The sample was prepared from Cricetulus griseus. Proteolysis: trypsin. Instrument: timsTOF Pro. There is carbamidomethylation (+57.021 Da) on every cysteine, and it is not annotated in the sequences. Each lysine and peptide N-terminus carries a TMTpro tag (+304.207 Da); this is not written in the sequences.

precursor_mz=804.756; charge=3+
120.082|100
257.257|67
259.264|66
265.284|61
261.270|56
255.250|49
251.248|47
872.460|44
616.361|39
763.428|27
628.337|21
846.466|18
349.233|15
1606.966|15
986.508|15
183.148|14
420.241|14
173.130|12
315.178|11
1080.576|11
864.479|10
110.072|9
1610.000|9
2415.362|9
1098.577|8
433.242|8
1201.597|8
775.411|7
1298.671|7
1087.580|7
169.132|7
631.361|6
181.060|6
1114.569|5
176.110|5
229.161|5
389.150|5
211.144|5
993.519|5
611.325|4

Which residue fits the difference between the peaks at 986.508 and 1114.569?
The observed gap, 128.061, agrees with the residue mass of glutamine (Q), 128.059.

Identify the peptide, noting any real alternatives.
{"DPVFTFSISQNPFPIENR": 0.99}

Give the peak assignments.
120.08 (imm(F)) | 183.15 (internal-PI-CO) | 211.14 (internal-PI) | 420.24 (b1) | 616.36 (b3) | 628.34 (y5) | 763.43 (b4) | 775.41 (y6) | 846.47 (b5-H2O) | 864.48 (b5) | 872.46 (y7) | 986.51 (y8) | 1080.58 (b7-H2O) | 1098.58 (b7) | 1114.57 (y9) | 1201.60 (y10)

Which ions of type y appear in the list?
y5, y6, y7, y8, y9 and y10.

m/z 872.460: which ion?
That's y7 at m/z 872.460, in other words the last 7 residues (PFPIENR), charge 1+.

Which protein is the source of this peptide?
Nuclear protein localization protein 4 homolog (H671_7g18341, A0A061I0F3), residues 466 to 483; the same sequence is also encoded elsewhere (other genes: 2).

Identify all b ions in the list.
b1, b3, b4, b5 and b7.